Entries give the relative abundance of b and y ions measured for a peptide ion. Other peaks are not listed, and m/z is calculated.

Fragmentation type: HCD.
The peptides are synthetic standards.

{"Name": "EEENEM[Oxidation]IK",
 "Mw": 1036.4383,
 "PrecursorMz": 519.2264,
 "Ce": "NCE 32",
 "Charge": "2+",
 "peak_mz": [147.113, 259.092, 260.197, 407.232, 536.275, 650.318, 779.360, 908.403],
 "h": [86, 31, 60, 78, 68, 100, 94, 11],
 "ann": ["y1", "b2", "y2", "y3", "y4", "y5", "y6", "y7"]}

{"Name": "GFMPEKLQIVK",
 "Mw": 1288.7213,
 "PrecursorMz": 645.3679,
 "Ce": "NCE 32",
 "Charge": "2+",
 "peak_mz": [147.113, 205.097, 246.181, 336.138, 359.265, 466.239, 477.803, 487.324, 543.323, 600.408, 728.503, 803.412, 857.545, 931.471, 954.598, 1044.555, 1085.639, 1143.623],
 "h": [22, 42, 16, 5, 5, 2, 90, 8, 25, 14, 19, 4, 15, 11, 100, 8, 10, 3],
 "ann": ["y1", "b2", "y2", "b3", "y3", "b8 2+", "y8 2+", "y4", "y9 2+", "y5", "y6", "b7", "y7", "b8", "y8", "b9", "y9", "b10"]}

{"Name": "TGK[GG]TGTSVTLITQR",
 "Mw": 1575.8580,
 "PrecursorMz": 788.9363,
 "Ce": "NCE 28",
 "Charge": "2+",
 "peak_mz": [175.119, 303.178, 401.214, 404.225, 502.262, 517.309, 630.393, 660.331, 709.902, 731.441, 738.412, 830.509, 846.432, 917.541, 947.479, 1018.589, 1060.563, 1075.611, 1173.647, 1176.658],
 "h": [12, 9, 66, 52, 35, 19, 14, 14, 18, 47, 12, 14, 11, 36, 11, 20, 9, 73, 9, 100],
 "ann": ["y1", "y2", "b3", "y3", "b4", "y4", "y5", "b6", "y12 2+", "y6", "y13 2+", "y7", "b8", "y8", "b9", "y9", "b10", "y10", "b11", "y11"]}

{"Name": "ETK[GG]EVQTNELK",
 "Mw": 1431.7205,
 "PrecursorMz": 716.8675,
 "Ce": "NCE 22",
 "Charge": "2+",
 "peak_mz": [147.113, 231.098, 260.197, 389.239, 473.235, 503.282, 601.822, 604.330, 652.346, 701.346, 732.389, 829.405, 831.457, 930.453, 960.500, 1173.538, 1202.638, 1286.622],
 "h": [20, 6, 27, 8, 34, 16, 99, 40, 23, 16, 76, 13, 72, 8, 100, 13, 11, 13],
 "ann": ["y1", "b2", "y2", "y3", "b3", "y4", "y9 2+", "y5", "y10 2+", "b5", "y6", "b6", "y7", "b7", "y8", "b9", "y9", "b10"]}

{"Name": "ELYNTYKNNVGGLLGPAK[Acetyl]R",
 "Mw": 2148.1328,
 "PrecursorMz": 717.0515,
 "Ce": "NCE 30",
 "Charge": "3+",
 "peak_mz": [175.119, 243.134, 257.161, 285.672, 342.214, 406.197, 416.262, 513.314, 520.240, 570.336, 570.770, 620.304, 621.288, 677.325, 683.420, 764.933, 784.351, 796.504, 815.457, 853.525, 872.479, 910.547, 954.010, 1009.615, 1026.489, 1140.532, 1237.701, 1239.600, 1353.643, 1466.727],
 "h": [6, 19, 13, 4, 7, 3, 3, 37, 3, 100, 6, 2, 4, 6, 50, 4, 1, 5, 3, 11, 8, 49, 11, 1, 4, 9, 3, 1, 6, 1],
 "ann": ["y1", "b2", "y4 2+", "y5 2+", "y6 2+", "b3", "y3", "y4", "b4", "y5", "b9 2+", "b10 2+", "b5", "b12 2+", "y6", "y14 2+", "b6", "y7", "y15 2+", "y8", "y16 2+", "y9", "y17 2+", "y10", "b8", "b9", "y12", "b10", "b12", "b13"]}

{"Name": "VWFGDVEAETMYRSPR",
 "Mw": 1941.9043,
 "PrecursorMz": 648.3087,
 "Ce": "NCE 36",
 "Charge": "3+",
 "peak_mz": [175.119, 258.156, 272.172, 286.155, 359.204, 455.732, 520.253, 555.772, 620.293, 669.827, 727.341, 755.851, 829.386, 910.456, 922.425, 1039.499, 1110.536],
 "h": [6, 29, 5, 23, 6, 11, 3, 19, 11, 45, 9, 46, 100, 3, 12, 1, 2],
 "ann": ["y1", "y4 2+", "y2", "b2", "y3", "y7 2+", "y8 2+", "y9 2+", "y10 2+", "y11 2+", "y12 2+", "y13 2+", "y14 2+", "y7", "y15 2+", "y8", "y9"]}

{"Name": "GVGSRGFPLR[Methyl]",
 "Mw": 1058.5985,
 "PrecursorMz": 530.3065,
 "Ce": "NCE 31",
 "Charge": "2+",
 "peak_mz": [157.097, 189.135, 214.119, 301.151, 302.219, 331.174, 379.701, 399.271, 423.751, 452.262, 457.252, 501.796, 514.273, 546.340, 603.361, 661.342, 758.394, 871.478],
 "h": [17, 100, 6, 2, 7, 2, 12, 23, 2, 9, 14, 1, 2, 8, 40, 27, 2, 85],
 "ann": ["b2", "y1", "b3", "b4", "y2", "b7 2+", "b8 2+", "y3", "y7 2+", "y8 2+", "b5", "y9 2+", "b6", "y4", "y5", "b7", "b8", "b9"]}

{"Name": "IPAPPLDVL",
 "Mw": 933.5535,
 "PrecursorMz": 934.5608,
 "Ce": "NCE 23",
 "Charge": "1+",
 "peak_mz": [211.144, 379.234, 556.334, 589.371, 653.387, 704.398, 724.424, 803.466, 821.477],
 "h": [2, 5, 3, 7, 100, 22, 15, 33, 15],
 "ann": ["b2", "b4", "y5", "b6", "y6", "b7", "y7", "b8", "y8"]}

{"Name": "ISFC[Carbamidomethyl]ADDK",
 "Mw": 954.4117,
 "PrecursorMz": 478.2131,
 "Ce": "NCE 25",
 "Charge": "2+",
 "peak_mz": [147.113, 201.123, 262.140, 377.167, 378.155, 421.671, 448.204, 608.234, 694.286, 755.303, 842.335],
 "h": [3, 38, 14, 4, 24, 4, 11, 26, 2, 78, 100],
 "ann": ["y1", "b2", "y2", "y3", "y6 2+", "y7 2+", "y4", "y5", "b6", "y6", "y7"]}

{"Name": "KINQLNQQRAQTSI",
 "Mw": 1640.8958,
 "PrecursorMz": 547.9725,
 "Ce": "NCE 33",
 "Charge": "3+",
 "peak_mz": [132.102, 219.134, 242.186, 242.648, 299.190, 320.182, 356.229, 420.240, 484.288, 562.320, 597.372, 597.839, 661.868, 675.378, 711.415, 712.392, 755.908, 803.437, 839.473, 931.496, 967.532, 1045.538, 1194.670],
 "h": [86, 70, 9, 2, 3, 6, 6, 10, 30, 24, 22, 38, 100, 13, 12, 68, 54, 10, 7, 7, 4, 3, 3],
 "ann": ["y1", "y2", "b2", "b4 2+", "b5 2+", "y3", "b3", "b7 2+", "b4", "b9 2+", "b5", "b10 2+", "b11 2+", "y6", "b6", "b12 2+", "b13 2+", "y7", "b7", "y8", "b8", "y9", "b10"]}

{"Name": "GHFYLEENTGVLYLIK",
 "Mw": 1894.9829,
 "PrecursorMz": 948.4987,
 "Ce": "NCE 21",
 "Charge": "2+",
 "peak_mz": [147.113, 195.088, 260.197, 342.156, 373.281, 505.219, 536.344, 618.303, 649.428, 747.346, 748.497, 762.362, 805.518, 818.904, 851.459, 875.446, 876.389, 906.566, 919.988, 990.432, 1020.609, 1091.479, 1149.651, 1247.569, 1278.694, 1360.653, 1391.778, 1523.717, 1554.841, 1636.801, 1701.910],
 "h": [14, 91, 34, 100, 54, 66, 44, 87, 42, 68, 9, 20, 29, 30, 26, 37, 45, 20, 6, 23, 55, 26, 62, 30, 92, 26, 47, 18, 42, 6, 26],
 "ann": ["y1", "b2", "y2", "b3", "y3", "b4", "y4", "b5", "y5", "b6", "y6", "b13 2+", "y7", "b14 2+", "y14 2+", "b15 2+", "b7", "y8", "y15 2+", "b8", "y9", "b9", "y10", "b11", "y11", "b12", "y12", "b13", "y13", "b14", "y14"]}